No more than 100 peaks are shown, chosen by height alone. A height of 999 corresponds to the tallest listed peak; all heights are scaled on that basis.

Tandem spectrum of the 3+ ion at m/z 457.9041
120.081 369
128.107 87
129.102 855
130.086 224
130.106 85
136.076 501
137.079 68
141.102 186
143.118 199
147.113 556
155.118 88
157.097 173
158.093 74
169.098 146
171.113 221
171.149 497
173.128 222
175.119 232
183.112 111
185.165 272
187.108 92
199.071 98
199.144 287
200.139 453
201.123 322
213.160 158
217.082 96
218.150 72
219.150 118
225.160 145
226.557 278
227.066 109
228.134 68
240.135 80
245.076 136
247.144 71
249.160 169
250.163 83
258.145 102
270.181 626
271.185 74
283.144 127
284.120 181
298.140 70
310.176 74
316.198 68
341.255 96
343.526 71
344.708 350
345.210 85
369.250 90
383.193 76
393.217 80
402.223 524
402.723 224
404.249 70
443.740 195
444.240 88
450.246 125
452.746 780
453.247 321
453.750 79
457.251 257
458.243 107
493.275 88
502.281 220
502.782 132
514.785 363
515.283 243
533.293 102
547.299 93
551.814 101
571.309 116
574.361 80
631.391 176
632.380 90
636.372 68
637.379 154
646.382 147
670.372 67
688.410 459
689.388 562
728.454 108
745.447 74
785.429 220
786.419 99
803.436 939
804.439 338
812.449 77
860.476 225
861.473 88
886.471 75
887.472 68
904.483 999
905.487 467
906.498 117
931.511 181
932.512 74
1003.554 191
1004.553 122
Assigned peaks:
- y(1), 147.113
- y(3), 404.249
- y(4), 533.293
- y(5), 646.382
- y(6), 745.447
- y(7), 860.476
- y(8), 931.511
- y(9)^2+, 514.785
- y(9)^3+, 343.526
- b(2), 245.076
- y(1)-18, 129.102
- y(1)-17, 130.086
- y(2)-18, 258.145
- y(4)-18, 515.283
- b(2)-18, 227.066
- a(2), 217.082
- y(1)-18 isotope, 130.106
- y(7) isotope, 861.473
- y(8) isotope, 932.512
Best hit: EDVPADVIEKEK
Confidence: high, 90%
Competing matches: none in contention
Molecular formula: C59H98N14O23; Theoretical neutral mass: 1370.6929 Da; Precursor mass error: -1.8 ppm; Bonds covered: 9 of 11; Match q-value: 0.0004; Protein's organism: Fervidobacterium pennivorans; Neutral mass: 1370.690 Da; Residues whose order the peaks leave open: E1-D2, K10-E11

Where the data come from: The sample material stems from Fervidobacterium pennivorans DSM 9078. The sample: strain: DSM 9078; genome: CP003260. The protease here was trypsin. Measurements were performed with Orbitrap Exploris 480 as the instrument.